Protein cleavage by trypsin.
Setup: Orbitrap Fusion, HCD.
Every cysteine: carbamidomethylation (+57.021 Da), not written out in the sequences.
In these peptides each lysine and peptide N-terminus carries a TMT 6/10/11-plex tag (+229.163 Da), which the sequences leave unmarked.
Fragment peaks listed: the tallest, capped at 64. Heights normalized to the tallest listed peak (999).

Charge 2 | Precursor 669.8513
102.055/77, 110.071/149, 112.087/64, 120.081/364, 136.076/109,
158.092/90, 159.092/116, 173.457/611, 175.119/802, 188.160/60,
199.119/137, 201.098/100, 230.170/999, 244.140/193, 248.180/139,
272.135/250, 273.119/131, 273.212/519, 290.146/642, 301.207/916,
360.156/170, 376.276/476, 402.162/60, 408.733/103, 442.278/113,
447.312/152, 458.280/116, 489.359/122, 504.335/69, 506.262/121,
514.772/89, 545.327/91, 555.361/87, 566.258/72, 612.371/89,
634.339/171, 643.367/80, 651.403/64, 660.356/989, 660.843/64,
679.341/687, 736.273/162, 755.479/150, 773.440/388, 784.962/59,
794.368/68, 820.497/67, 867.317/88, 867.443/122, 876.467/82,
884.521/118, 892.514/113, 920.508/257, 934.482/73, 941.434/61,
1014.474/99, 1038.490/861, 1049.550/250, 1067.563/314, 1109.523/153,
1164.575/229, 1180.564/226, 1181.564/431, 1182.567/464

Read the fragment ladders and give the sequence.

The neutral mass is 1337.688 Da for the 2+ precursor at m/z 669.8513.

Series: y; read from: C-terminus; start: water plus a proton (19.018):
y1 175.119: +156.101 = R
y2 290.146: +115.027 = possibly D
y4 566.258: +276.112 = a gap (could be E + F, in either order)
y5 679.341: +113.083 = L/I
y6 794.368: +115.027 = D
y7 941.434: +147.066 = F
y8 1038.490: +97.056 = P
From the last y ion to the intact peptide (MH+): 300.21 = A with the terminal +229.16

b ladder (N-terminus first), start = proton (1.007):
b1 301.207: +300.200 = A with the terminal +229.16
b3 545.327: +244.120 = a gap (could be F + P, or L/I + M, in either order)
b4 660.356: +115.029 = D
b5 773.440: +113.084 = L/I
b6 920.508: +147.068 = F
b7 1049.550: +129.042 = E
b8 1164.575: +115.025 = possibly D
What remains between the final b ion and the whole peptide (MH+, less water)? 156.11 = R

Putting the steps together: APFDLFE<115.025>R. This is not a full sequence. L is written for L/I.

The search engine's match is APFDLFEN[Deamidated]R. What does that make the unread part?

115.025: N[Deamidated], 115.027 by calculation
Total: 1337.682 Da calculated, 1337.688 Da from the precursor.

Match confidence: 0.99
Fragment annotation: y1 = 175.119 | y2 = 290.146 | y4 = 566.258 | y5 = 679.341 | y6 = 794.368 | y7 = 941.434 | y8 = 1038.490 | b1 = 301.207 | b3 = 545.327 | b4 = 660.356 | b5 = 773.440 | b6 = 920.508 | b7 = 1049.550 | b8 = 1164.575 | y1-NH3 = 158.092 | y2-H2O = 272.135 | y2-NH3 = 273.119 | y3-NH3 = 402.162 | a1 = 273.212 | a6 = 892.514 | precursor-H2O++ = 660.843 | int. PFD = 360.156 | Imm-E = 102.055 | Imm-R-NH3 = 112.087 | Imm-F = 120.081 | whole tag = 230.170